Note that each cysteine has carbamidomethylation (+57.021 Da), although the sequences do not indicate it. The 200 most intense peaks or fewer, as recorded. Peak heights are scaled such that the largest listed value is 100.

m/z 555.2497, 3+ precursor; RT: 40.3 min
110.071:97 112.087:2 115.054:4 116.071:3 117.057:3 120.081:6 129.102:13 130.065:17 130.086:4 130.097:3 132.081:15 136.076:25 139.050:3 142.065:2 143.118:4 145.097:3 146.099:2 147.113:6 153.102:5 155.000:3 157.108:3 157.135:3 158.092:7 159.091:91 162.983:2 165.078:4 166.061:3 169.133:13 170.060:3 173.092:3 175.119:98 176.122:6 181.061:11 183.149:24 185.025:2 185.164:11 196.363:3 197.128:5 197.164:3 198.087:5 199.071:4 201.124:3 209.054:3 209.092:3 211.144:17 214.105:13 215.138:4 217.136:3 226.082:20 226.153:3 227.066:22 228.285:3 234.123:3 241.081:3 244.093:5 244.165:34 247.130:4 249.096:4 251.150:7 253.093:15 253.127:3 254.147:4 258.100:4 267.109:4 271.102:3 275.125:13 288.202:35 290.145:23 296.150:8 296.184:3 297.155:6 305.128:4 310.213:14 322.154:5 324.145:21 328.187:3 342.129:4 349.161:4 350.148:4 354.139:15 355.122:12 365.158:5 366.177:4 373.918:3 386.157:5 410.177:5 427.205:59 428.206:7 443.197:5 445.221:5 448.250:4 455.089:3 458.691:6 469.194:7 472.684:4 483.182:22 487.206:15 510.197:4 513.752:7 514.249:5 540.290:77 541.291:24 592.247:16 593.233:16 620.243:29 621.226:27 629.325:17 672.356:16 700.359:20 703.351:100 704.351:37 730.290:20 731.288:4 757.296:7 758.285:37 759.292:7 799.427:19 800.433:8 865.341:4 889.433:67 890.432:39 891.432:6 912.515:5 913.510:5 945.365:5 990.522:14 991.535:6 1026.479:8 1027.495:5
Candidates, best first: {"QDQEHHWYLHDR": 0.99}
Modifications: none; Theoretical neutral mass: 1662.7288 Da; Bonds covered: 8 of 11; Organism: Homo sapiens; Measured neutral mass: 1662.727 Da
Fragment annotation: 110.071 (immonium H), 112.087 (immonium R-NH3), 136.076 (immonium Y), 157.108 (y1-H2O), 158.092 (y1-NH3), 159.091 (immonium W), 175.119 (y1), 176.122 (y1 13C), 214.105 (y3(2+)), 226.082 (b2-H2O), 227.066 (b2-NH3), 244.093 (b2), 247.130 (internal HH-CO), 249.096 (internal EH-H2O), 251.150 (internal LH), 253.093 (internal HD), 267.109 (internal EH), 275.125 (internal HH), 290.145 (y2), 296.150 (internal HW-CO), 322.154 (internal WY-CO), 324.145 (internal HW), 350.148 (internal WY), 354.139 (b3-H2O), 355.122 (b3-NH3), 366.177 (internal LHD), 410.177 (y3-NH3), 427.205 (y3), 428.206 (y3 13C), 445.221 (y6(2+)), 472.684 (b7-NH3(2+)), 483.182 (b4-H2O), 487.206 (internal HWY), 510.197 (internal DQEH), 513.752 (y7(2+)), 514.249 (y7(2+) 13C), 540.290 (y4), 541.291 (y4 13C), 620.243 (b5-H2O), 621.226 (b5-NH3), 703.351 (y5), 704.351 (y5 13C), 757.296 (b6-H2O), 758.285 (b6-NH3), 759.292 (b6-NH3 13C), 889.433 (y6), 890.432 (y6 13C), 891.432 (y6 13C2), 1026.479 (y7)

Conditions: Taxon: Homo sapiens. Fragmentation was carried out by HCD.